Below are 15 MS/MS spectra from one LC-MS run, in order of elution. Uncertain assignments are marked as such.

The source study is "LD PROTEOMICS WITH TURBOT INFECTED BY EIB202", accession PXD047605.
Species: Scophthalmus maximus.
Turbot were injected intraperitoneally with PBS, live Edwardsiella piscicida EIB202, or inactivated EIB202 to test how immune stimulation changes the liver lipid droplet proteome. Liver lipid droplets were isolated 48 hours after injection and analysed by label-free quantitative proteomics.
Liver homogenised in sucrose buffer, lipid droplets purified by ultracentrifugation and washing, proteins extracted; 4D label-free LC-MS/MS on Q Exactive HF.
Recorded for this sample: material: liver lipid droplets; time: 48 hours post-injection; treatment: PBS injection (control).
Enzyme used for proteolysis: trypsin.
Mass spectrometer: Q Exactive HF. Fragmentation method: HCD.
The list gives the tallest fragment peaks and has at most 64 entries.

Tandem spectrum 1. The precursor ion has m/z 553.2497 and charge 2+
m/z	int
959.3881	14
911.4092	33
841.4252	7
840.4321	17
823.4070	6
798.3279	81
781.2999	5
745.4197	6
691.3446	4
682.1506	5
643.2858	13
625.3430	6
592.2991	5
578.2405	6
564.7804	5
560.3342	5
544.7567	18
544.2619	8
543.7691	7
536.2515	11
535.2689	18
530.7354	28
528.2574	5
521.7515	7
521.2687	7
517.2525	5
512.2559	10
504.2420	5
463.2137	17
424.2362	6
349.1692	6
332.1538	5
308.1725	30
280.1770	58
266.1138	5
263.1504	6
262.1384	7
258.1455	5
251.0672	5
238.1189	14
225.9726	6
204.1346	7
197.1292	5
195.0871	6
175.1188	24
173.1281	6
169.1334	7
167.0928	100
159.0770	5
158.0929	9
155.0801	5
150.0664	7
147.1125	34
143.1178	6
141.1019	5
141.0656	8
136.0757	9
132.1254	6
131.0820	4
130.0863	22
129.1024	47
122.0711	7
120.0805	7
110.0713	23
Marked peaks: 110.0713 -> Imm-H, 129.1024 -> y1-H2O, 130.0863 -> y1-NH3, 136.0757 -> Imm-Y, 147.1125 -> y1, 167.0928 -> a1, 262.1384 -> y2, 280.1770 -> a2, 308.1725 -> b2, 349.1692 -> y3, 463.2137 -> y4, 528.2574 -> b4, 578.2405 -> y5, 643.2858 -> b5, 781.2999 -> y7-NH3, 798.3279 -> y7, 911.4092 -> y8, 959.3881 -> b8
Match: H(cam)IGYDNSDK 0.60; or (cam)-HIGYDNSDK 0.30
Observed mass: 1104.485 Da

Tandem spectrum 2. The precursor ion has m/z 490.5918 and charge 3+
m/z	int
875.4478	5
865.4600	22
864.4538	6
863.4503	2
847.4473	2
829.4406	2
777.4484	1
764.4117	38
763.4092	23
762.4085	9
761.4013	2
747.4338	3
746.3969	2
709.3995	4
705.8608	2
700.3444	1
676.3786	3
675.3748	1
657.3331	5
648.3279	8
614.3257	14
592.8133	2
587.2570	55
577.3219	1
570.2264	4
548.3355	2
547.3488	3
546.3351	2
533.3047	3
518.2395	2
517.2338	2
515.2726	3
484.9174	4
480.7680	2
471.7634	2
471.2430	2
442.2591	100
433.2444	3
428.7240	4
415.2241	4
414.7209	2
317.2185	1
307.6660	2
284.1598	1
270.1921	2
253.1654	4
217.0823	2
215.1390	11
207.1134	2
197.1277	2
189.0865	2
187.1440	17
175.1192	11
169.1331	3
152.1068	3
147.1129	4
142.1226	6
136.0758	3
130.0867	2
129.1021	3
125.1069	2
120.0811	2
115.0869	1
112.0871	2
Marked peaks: 112.0871 -> Imm-R-NH3, 169.1331 -> int(PV-CO), 175.1192 -> y1, 197.1277 -> int(PV), 270.1921 -> int(LR), 307.6660 -> y5^2, 428.7240 -> b6^2, 442.2591 -> y7^2, 484.9174 -> prec-NH3^3, 570.2264 -> b4-NH3, 587.2570 -> b4, 592.8133 -> y9^2, 614.3257 -> y5, 648.3279 -> b10^2, 657.3331 -> y10^2, 700.3444 -> b5
Match: REWDLRPVQDR 0.75
Observed mass: 1468.754 Da

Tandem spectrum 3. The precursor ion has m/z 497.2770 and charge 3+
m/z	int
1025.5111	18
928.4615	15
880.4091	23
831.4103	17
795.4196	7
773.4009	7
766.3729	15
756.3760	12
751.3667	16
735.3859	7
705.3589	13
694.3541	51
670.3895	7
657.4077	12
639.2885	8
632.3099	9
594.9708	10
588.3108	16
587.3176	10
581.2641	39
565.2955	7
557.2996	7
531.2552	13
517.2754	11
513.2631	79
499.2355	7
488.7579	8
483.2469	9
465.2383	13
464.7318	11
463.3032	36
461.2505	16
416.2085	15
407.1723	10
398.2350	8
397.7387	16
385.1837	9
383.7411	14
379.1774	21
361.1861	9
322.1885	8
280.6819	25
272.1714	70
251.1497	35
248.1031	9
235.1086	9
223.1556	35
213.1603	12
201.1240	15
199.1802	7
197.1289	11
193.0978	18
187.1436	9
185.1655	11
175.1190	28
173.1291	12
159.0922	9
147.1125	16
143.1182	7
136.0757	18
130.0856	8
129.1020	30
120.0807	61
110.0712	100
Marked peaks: 110.0712 -> Imm-H, 136.0757 -> Imm-Y, 175.1190 -> y1, 185.1655 -> int(LV-CO), 213.1603 -> int(LV), 223.1556 -> a2, 251.1497 -> b2, 280.6819 -> b5^2, 361.1861 -> y3, 397.7387 -> b7^2, 416.2085 -> y7^2, 463.3032 -> b4, 464.7318 -> y8^2, 513.2631 -> y9^2, 581.2641 -> y5, 657.4077 -> b6, 694.3541 -> y6, 831.4103 -> y7, 928.4615 -> y8, 1025.5111 -> y9
Match: HLVIPPHLGYGER isolated at M+2 0.99
Bonds covered: 8 of 12; Observed mass: 1488.809 Da (M+2 peak); Residues whose order the peaks leave open: H1-L2, V3-I4, G9-Y10, G11-E12

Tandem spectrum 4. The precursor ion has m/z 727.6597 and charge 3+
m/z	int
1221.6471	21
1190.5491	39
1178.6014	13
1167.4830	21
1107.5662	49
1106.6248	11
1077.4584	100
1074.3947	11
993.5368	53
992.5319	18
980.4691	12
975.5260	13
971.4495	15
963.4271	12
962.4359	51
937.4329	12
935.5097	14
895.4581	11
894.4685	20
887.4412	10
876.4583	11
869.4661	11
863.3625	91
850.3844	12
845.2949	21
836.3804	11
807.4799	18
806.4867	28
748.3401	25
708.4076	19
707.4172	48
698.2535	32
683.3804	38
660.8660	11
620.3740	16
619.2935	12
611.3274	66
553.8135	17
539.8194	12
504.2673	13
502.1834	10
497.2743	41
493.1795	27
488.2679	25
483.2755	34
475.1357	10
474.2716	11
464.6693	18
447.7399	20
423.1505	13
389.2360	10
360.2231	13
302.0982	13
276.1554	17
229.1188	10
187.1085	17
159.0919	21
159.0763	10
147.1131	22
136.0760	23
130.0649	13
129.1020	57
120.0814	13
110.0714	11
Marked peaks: 110.0714 -> Imm-H, 120.0814 -> Imm-F, 129.1020 -> y1-H2O, 147.1131 -> y1, 302.0982 -> int(N(deam)GE), 360.2231 -> y3, 423.1505 -> b7^2, 464.6693 -> b8-H2O^2, 474.2716 -> int(FINV), 488.2679 -> y9-NH3^2, 493.1795 -> b9-H2O^2, 502.1834 -> b9^2, 620.3740 -> y5, 698.2535 -> b6, 707.4172 -> y6, 806.4867 -> y7, 845.2949 -> b7, 935.5097 -> y8, 937.4329 -> y18-H2O^2, 975.5260 -> y9-NH3, 992.5319 -> y9, 1074.3947 -> b10, 1107.5662 -> y10, 1178.6014 -> y11
Match: C(cam)EHDGVM(ox)TGAN(deam)GEVSFINVK 0.98
Bonds covered: 11 of 19; Observed mass: 2179.957 Da; Residues whose order the peaks leave open: C1-V6, T8-G9, F16-I17, N18-V19

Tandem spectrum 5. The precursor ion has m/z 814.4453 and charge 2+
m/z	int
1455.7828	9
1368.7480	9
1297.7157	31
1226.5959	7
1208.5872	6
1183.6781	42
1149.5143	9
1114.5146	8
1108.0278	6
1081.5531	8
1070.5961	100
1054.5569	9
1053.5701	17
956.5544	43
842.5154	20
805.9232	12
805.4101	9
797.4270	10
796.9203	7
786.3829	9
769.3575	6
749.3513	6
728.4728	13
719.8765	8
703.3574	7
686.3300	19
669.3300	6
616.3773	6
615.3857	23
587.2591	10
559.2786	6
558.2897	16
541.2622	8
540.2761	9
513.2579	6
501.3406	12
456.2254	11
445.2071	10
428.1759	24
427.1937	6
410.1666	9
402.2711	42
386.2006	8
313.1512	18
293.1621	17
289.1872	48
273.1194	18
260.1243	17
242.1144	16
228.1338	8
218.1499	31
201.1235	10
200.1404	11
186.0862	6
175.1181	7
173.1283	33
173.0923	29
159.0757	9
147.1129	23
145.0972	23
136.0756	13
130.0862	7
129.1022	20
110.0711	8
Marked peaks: 129.1022 -> y1-H2O, 130.0862 -> y1-NH3, 145.0972 -> a2, 147.1129 -> y1, 159.0757 -> int(AS), 173.0923 -> b2, 186.0862 -> int(AN), 200.1404 -> y2-H2O, 201.1235 -> y2-NH3, 218.1499 -> y2, 228.1338 -> int(NL), 242.1144 -> b3-H2O, 260.1243 -> b3, 273.1194 -> int(SAN), 289.1872 -> y3, 313.1512 -> b4-H2O, 386.2006 -> int(SANL), 402.2711 -> y4, 427.1937 -> b5-H2O, 428.1759 -> b5-NH3, 445.2071 -> b5, 501.3406 -> y5, 540.2761 -> b6-H2O, 541.2622 -> b6-NH3, 558.2897 -> b6, 615.3857 -> y6, 728.4728 -> y7, 769.3575 -> b8-NH3, 786.3829 -> b8, 805.9232 -> prec-NH3^2, 842.5154 -> y8, 956.5544 -> y9, 1053.5701 -> y10-NH3, 1070.5961 -> y10, 1183.6781 -> y11, 1297.7157 -> y12, 1368.7480 -> y13, 1455.7828 -> y14
Match: TASANLNNNLNVLAAK 0.99
Bonds covered: 14 of 15; Observed mass: 1626.876 Da; Residues whose order the peaks leave open: T1-A2

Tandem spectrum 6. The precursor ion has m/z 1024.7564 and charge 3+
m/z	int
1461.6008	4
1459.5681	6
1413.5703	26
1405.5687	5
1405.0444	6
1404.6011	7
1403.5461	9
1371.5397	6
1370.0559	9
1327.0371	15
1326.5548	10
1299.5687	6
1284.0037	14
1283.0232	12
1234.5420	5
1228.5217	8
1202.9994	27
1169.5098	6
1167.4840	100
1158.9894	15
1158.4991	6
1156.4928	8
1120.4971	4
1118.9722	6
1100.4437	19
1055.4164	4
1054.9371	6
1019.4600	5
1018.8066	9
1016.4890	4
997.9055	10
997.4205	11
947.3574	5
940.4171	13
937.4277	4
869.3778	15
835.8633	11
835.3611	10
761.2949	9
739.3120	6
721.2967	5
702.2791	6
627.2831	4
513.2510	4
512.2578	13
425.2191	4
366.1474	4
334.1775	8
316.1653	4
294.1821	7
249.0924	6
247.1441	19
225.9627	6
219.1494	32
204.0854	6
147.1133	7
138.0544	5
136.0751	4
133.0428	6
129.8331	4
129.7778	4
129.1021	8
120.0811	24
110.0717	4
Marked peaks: 120.0811 -> Imm-F, 129.1021 -> y1-H2O, 133.0428 -> Imm-C(cam), 147.1133 -> y1, 219.1494 -> a2, 247.1441 -> b2, 294.1821 -> y2, 316.1653 -> b3-H2O, 334.1775 -> b3, 366.1474 -> int(SMF), 425.2191 -> y3, 512.2578 -> y4, 627.2831 -> y5, 721.2967 -> b7-H2O, 739.3120 -> b7, 835.3611 -> y15^2, 835.8633 -> y15^2 13C, 869.3778 -> y8, 940.4171 -> y9, 1054.9371 -> y19^2, 1100.4437 -> y10, 1118.9722 -> y21^2, 1158.4991 -> y22-H2O^2, 1158.9894 -> y22-NH3^2, 1167.4840 -> y22^2, 1202.9994 -> y23^2, 1228.5217 -> y11, 1283.0232 -> y24^2, 1299.5687 -> y12, 1326.5548 -> y25^2, 1370.0559 -> y26^2, 1403.5461 -> b14, 1405.0444 -> y27-NH3^2, 1413.5703 -> y27^2, 1459.5681 -> y13
Match: VFSSSC(cam)APGADTNSPLC(cam)AQC(cam)AGNADSMFK with a sodium ion in place of a proton (+21.982 Da) (unlocalised) 0.90
Observed mass: 3071.247 Da

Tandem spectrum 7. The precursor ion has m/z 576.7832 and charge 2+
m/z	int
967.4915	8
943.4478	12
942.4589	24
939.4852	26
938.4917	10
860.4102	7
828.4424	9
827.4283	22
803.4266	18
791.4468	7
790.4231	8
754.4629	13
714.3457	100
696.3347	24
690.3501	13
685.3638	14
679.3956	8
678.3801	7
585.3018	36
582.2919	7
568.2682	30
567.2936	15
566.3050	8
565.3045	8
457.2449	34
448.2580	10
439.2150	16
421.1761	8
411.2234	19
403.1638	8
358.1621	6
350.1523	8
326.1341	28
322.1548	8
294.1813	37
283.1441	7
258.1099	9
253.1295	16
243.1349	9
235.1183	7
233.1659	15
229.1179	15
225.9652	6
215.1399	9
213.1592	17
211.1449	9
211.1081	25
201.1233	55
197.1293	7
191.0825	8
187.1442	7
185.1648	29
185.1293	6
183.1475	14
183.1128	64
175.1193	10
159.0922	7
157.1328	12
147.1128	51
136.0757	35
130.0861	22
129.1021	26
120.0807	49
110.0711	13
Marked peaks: 120.0807 -> Imm-F, 129.1021 -> y1-H2O, 130.0861 -> y1-NH3, 136.0757 -> Imm-Y, 147.1128 -> y1, 201.1233 -> a2, 211.1081 -> b2-H2O, 215.1399 -> int(LE-CO), 229.1179 -> b2, 243.1349 -> int(LE), 258.1099 -> int(EQ), 294.1813 -> y2, 326.1341 -> b3, 411.2234 -> a4, 439.2150 -> b4, 457.2449 -> y3, 567.2936 -> y4-H2O, 585.3018 -> y4, 696.3347 -> y5-H2O, 714.3457 -> y5, 827.4283 -> y6
Match: EVD(-h2o)LEQYFK 0.50; or E(-h2o)VDLEQYFK 0.35
Observed mass: 1151.552 Da

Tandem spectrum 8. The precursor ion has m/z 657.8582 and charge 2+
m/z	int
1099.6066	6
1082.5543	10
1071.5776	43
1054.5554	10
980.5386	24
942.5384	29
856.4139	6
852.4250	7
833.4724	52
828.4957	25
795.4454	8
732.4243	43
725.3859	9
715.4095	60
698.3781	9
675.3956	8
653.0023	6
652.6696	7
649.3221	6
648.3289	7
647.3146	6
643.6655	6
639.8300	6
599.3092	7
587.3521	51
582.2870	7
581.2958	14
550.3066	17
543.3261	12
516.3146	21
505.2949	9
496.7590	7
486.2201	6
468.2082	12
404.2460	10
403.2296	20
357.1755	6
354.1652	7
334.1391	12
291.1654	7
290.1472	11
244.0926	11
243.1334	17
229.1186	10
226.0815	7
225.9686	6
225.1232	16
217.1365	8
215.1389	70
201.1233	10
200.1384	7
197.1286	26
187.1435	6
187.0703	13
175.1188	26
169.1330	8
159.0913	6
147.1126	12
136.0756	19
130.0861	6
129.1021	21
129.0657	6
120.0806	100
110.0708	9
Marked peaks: 175.1188 -> y1, 201.1233 -> int(LD-CO), 215.1389 -> a2, 225.1232 -> b2-H2O, 226.0815 -> int(EN-H2O), 229.1186 -> int(LD), 243.1334 -> b2, 244.0926 -> int(EN), 290.1472 -> y2, 354.1652 -> b3-H2O, 357.1755 -> int(IEN), 403.2296 -> y3, 468.2082 -> b4-H2O, 486.2201 -> b4, 516.3146 -> y4, 581.2958 -> b5-H2O, 587.3521 -> y5, 599.3092 -> b5, 698.3781 -> y6-NH3, 715.4095 -> y6, 828.4957 -> y7, 942.5384 -> y8, 1054.5554 -> y9-NH3, 1071.5776 -> y9
Match: EIENLQALLDR isolated at M+1 0.99
Bonds covered: 9 of 10; Observed mass: 1313.702 Da (M+1 peak); Residues whose order the peaks leave open: E1-I2

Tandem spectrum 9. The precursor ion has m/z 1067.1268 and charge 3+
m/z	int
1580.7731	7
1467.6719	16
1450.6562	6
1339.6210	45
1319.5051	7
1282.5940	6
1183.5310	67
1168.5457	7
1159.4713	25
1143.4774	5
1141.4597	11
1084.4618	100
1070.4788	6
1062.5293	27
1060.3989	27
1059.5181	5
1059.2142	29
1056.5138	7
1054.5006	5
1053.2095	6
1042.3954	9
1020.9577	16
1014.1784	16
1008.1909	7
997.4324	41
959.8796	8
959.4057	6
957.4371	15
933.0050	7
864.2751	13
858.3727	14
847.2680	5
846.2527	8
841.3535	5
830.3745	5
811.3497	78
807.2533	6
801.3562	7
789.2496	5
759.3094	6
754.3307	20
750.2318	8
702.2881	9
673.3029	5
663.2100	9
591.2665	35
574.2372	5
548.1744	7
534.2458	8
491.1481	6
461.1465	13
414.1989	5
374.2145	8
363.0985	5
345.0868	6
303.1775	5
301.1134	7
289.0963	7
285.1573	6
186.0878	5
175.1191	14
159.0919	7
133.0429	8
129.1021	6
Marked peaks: 133.0429 -> Imm-C(cam), 159.0919 -> Imm-W, 175.1191 -> y1, 186.0878 -> int(QG), 285.1573 -> int(QGV), 289.0963 -> int(C(cam)Q), 301.1134 -> int(QGD), 303.1775 -> y2, 345.0868 -> b3-H2O, 363.0985 -> b3, 374.2145 -> y3, 414.1989 -> int(N(deam)GQL), 461.1465 -> int(C(cam)QGD), 491.1481 -> b4, 534.2458 -> y4, 548.1744 -> b5, 574.2372 -> y5-NH3, 591.2665 -> y5, 663.2100 -> b6, 750.2318 -> b7, 754.3307 -> y6, 789.2496 -> b8-H2O, 807.2533 -> b8, 811.3497 -> y7, 846.2527 -> b9-H2O, 864.2751 -> b9, 997.4324 -> y8, 1020.9577 -> y18^2, 1042.3954 -> b11-H2O, 1060.3989 -> b11, 1070.4788 -> y19^2, 1084.4618 -> y9, 1141.4597 -> b12-H2O, 1159.4713 -> b12, 1168.5457 -> y21^2, 1183.5310 -> y10, 1282.5940 -> y11, 1319.5051 -> b13, 1339.6210 -> y12, 1450.6562 -> y13-NH3, 1467.6719 -> y13, 1580.7731 -> y14
Match: DSC(cam)QGDSGGPVVC(cam)N(deam)GQLQGVVSWGYGC(cam)AQR 0.98
Bonds covered: 24 of 29; Observed mass: 3198.359 Da; Residues whose order the peaks leave open: D1-C3, P10-V11, N14-Q16

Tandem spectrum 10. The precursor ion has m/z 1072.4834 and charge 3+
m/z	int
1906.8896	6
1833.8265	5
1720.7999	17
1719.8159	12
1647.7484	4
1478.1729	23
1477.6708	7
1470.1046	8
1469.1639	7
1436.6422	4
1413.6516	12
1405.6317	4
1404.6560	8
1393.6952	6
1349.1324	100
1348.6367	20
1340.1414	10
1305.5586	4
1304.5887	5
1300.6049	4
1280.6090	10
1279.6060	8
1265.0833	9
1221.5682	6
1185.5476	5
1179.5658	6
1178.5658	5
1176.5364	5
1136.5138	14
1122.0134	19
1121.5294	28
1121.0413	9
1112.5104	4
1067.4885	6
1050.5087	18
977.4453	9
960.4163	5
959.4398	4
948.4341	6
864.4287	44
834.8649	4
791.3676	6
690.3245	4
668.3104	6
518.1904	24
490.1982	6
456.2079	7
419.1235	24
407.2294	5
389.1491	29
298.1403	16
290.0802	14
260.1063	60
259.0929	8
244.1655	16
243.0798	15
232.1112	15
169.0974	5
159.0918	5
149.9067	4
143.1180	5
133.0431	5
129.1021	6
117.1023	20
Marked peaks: 129.1021 -> y1-H2O, 133.0431 -> Imm-C(cam), 159.0918 -> Imm-W, 169.0974 -> int(PA), 232.1112 -> a2, 244.1655 -> y2, 259.0929 -> int(EE), 260.1063 -> b2, 290.0802 -> int(C(cam)E), 298.1403 -> int(EPA), 389.1491 -> b3, 407.2294 -> y3, 419.1235 -> int(C(cam)EE), 490.1982 -> a4, 518.1904 -> b4, 668.3104 -> y5, 864.4287 -> y7, 1050.5087 -> y8, 1112.5104 -> y18-H2O^2, 1121.5294 -> y18^2, 1179.5658 -> y9, 1221.5682 -> y20^2, 1265.0833 -> y21^2, 1280.6090 -> y10, 1300.6049 -> y22^2, 1340.1414 -> y23-H2O^2, 1349.1324 -> y23^2, 1393.6952 -> y11, 1404.6560 -> y24-H2O^2, 1413.6516 -> y24^2, 1469.1639 -> y25-H2O^2, 1478.1729 -> y25^2, 1720.7999 -> y14, 1906.8896 -> y15
Match: VC(cam)EEPASAEPHTWPDDITQ(deam)WPVC(cam)TYPK isolated at M+1 0.70; or VC(cam)EEPASAEPHTWPDDITQWPVC(cam)TYPK isolated at M+2 0.15
Observed mass: 3214.428 Da (M+1 peak)

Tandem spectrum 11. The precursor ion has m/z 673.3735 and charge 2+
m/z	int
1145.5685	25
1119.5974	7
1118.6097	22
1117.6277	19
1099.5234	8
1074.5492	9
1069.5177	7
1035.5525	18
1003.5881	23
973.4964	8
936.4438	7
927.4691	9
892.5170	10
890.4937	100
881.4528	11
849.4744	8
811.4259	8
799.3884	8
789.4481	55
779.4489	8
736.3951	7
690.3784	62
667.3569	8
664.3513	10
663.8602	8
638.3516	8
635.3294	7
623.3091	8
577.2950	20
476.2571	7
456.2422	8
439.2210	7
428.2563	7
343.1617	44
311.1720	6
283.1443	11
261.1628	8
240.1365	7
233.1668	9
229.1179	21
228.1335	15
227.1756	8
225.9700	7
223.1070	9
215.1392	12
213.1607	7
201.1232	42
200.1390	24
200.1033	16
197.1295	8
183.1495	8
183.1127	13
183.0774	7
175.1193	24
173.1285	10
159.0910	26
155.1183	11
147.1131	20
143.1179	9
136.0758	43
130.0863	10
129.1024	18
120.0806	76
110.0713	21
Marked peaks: 175.1193 -> y1, 197.1295 -> int(LT-H2O), 200.1390 -> int(LN-CO), 201.1232 -> a2, 213.1607 -> int(VL), 215.1392 -> int(LT), 228.1335 -> int(LN), 229.1179 -> b2, 343.1617 -> b3, 439.2210 -> b4-NH3, 456.2422 -> b4, 577.2950 -> y5, 638.3516 -> b6-H2O, 690.3784 -> y6, 789.4481 -> y7, 890.4937 -> y8, 1003.5881 -> y9, 1117.6277 -> y10
Match: N(deam)LNLTVLSEVSR 0.50; or NLN(deam)LTVLSEVSR 0.45
Observed mass: 1344.732 Da

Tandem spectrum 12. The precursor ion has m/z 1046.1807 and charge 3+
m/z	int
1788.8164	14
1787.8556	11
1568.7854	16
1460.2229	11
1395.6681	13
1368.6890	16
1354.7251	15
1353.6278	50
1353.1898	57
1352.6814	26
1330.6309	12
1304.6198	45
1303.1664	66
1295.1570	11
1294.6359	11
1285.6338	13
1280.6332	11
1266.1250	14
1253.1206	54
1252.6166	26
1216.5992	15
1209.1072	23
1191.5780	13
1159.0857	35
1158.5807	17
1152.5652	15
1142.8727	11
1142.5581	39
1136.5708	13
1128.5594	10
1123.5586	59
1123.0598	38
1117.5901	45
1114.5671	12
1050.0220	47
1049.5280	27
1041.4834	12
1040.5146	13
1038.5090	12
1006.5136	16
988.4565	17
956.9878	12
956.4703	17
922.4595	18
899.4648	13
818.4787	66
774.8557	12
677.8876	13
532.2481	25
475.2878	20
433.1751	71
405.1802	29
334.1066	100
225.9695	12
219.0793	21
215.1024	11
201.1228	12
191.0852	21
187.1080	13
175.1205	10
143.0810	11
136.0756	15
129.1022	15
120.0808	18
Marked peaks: 120.0808 -> Imm-F, 129.1022 -> y1-H2O, 187.1080 -> int(SV), 191.0852 -> a2, 201.1228 -> int(VT), 215.1024 -> int(DV), 219.0793 -> b2, 334.1066 -> b3, 405.1802 -> a4, 433.1751 -> b4, 475.2878 -> y4, 532.2481 -> b5, 818.4787 -> y7, 956.4703 -> y17^2, 1049.5280 -> y19^2, 1050.0220 -> y19^2 13C, 1117.5901 -> y10, 1123.0598 -> y20^2, 1123.5586 -> y20^2 13C, 1158.5807 -> y21^2, 1159.0857 -> y21^2 13C, 1209.1072 -> y22^2, 1252.6166 -> y23^2, 1253.1206 -> y23^2 13C, 1294.6359 -> y24-NH3^2, 1352.6814 -> y25^2, 1353.1898 -> y25^2 13C, 1368.6890 -> y12
Match: SMDVVTSTAFSVDIDSINHPSDPFVTNIK 0.99
Bonds covered: 14 of 28; Observed mass: 3135.520 Da; Residues whose order the peaks leave open: S1-M2, S11-V12, D13-I17, N18-H19, P20-D22, P23-V25, T26-K29

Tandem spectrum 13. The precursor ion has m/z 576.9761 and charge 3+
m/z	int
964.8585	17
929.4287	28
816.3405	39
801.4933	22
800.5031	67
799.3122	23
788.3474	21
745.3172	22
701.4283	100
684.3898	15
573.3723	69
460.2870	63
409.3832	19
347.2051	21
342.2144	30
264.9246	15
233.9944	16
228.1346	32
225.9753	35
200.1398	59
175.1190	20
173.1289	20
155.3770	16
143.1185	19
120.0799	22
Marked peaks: 175.1190 -> y1, 200.1398 -> a2, 228.1346 -> b2, 342.2144 -> y6-H2O^2, 347.2051 -> y3, 460.2870 -> y4, 573.3723 -> y5, 701.4283 -> y6, 788.3474 -> a8, 800.5031 -> y7, 816.3405 -> b8, 929.4287 -> b9
Match: (cam)-GLGTDEDAIVQLLTAR 0.55
Observed mass: 1727.906 Da

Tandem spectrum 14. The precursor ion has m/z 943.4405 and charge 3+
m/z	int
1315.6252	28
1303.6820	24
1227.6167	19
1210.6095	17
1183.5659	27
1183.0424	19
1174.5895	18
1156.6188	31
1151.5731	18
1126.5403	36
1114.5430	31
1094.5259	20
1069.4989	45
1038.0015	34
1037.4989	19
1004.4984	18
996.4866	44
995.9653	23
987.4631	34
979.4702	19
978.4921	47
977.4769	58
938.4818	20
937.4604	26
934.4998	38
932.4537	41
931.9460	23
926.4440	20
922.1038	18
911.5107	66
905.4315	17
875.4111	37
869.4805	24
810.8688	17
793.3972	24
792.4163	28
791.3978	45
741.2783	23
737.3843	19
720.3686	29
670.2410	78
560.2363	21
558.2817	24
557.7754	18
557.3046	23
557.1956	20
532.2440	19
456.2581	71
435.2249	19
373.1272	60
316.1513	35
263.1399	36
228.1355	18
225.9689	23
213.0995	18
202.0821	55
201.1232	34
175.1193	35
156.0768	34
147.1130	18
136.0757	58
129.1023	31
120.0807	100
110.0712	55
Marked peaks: 110.0712 -> Imm-H, 120.0807 -> Imm-F, 136.0757 -> Imm-Y, 175.1193 -> y1, 201.1232 -> b2, 228.1355 -> int(NL), 316.1513 -> b3, 456.2581 -> y4, 557.3046 -> y5, 557.7754 -> y9^2, 558.2817 -> y9^2 13C, 560.2363 -> b5-NH3, 720.3686 -> y6, 791.3978 -> y7, 810.8688 -> y13^2, 875.4111 -> y14^2, 931.9460 -> y15^2, 932.4537 -> y15^2 13C, 977.4769 -> y8, 987.4631 -> y16-NH3^2, 995.9653 -> y16^2, 1069.4989 -> y17^2, 1114.5430 -> y9, 1183.0424 -> y19^2, 1210.6095 -> y10-NH3, 1227.6167 -> y10
Match: LSDFNLM(ox)QIEDDYLHWAYTPPSR isolated at M+1 0.99
Bonds covered: 16 of 22; Observed mass: 2827.300 Da (M+1 peak); Residues whose order the peaks leave open: L1-S2, N5-L6, D11-Y13, P20-S22

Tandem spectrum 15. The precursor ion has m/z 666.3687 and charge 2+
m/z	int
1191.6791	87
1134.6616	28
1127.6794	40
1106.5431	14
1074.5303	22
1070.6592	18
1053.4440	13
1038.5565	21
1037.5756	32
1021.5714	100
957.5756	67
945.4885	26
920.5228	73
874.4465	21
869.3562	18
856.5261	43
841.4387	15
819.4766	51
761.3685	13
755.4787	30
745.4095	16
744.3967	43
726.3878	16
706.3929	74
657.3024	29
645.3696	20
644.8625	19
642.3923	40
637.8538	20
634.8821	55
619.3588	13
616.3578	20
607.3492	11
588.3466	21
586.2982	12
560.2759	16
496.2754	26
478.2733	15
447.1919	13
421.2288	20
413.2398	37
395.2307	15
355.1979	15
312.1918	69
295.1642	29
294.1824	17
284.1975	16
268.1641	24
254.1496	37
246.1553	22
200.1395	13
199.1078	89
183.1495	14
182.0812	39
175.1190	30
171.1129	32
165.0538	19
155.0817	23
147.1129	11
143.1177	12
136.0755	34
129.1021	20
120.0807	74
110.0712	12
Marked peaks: 136.0755 -> Imm-Y, 182.0812 -> y1, 295.1642 -> y2, 588.3466 -> y5, 726.3878 -> b7-H2O, 744.3967 -> b7, 841.4387 -> b8, 945.4885 -> y8-H2O, 1037.5756 -> b10
Match: AILAM(ox)LDPPVIY 0.60
Observed mass: 1330.723 Da